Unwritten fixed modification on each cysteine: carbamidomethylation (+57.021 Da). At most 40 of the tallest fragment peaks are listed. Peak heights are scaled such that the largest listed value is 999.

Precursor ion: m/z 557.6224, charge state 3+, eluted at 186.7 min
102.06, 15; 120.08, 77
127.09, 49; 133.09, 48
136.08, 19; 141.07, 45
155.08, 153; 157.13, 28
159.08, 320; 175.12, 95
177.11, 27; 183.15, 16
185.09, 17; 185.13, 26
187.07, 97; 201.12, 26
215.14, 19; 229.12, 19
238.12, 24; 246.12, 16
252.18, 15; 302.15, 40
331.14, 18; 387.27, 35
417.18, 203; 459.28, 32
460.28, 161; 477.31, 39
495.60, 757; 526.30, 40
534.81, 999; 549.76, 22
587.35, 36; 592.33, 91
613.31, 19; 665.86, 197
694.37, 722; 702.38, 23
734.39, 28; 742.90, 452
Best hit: DAPGFDPLRDAEVLR (0.99)
Modified residues: none
Molecular formula: C73H115N21O24
Error: +1.8 ppm
Backbone bonds with an ion: 9 of 14
Neutral mass: 1669.845 Da
Marked peaks:
102.06, 15 = imm E; 120.08, 77 = imm F
127.09, 49 = int PG-CO; 133.09, 48 = unassigned
136.08, 19 = unassigned; 141.07, 45 = unassigned
155.08, 153 = int PG; 157.13, 28 = unassigned
159.08, 320 = a2; 175.12, 95 = y1
177.11, 27 = unassigned; 183.15, 16 = unassigned
185.09, 17 = unassigned; 185.13, 26 = unassigned
187.07, 97 = b2; 201.12, 26 = int EV-CO
215.14, 19 = unassigned; 229.12, 19 = int EV
238.12, 24 = unassigned; 246.12, 16 = unassigned
252.18, 15 = unassigned; 302.15, 40 = int PGF
331.14, 18 = unassigned; 387.27, 35 = y3
417.18, 203 = int PGFD; 459.28, 32 = unassigned
460.28, 161 = unassigned; 477.31, 39 = unassigned
495.60, 757 = y13³⁺; 526.30, 40 = y9-NH3²⁺
534.81, 999 = y9²⁺; 549.76, 22 = unassigned
587.35, 36 = y5; 592.33, 91 = y10²⁺
613.31, 19 = unassigned; 665.86, 197 = y11²⁺
694.37, 722 = y12²⁺; 702.38, 23 = y6
734.39, 28 = unassigned; 742.90, 452 = y13²⁺

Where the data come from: The sample was taken from Homo sapiens. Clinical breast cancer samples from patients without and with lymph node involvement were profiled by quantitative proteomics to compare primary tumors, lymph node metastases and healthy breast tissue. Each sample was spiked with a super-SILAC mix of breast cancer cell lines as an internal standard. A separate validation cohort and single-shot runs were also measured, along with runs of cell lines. For these spectra the fragmentation method was HCD.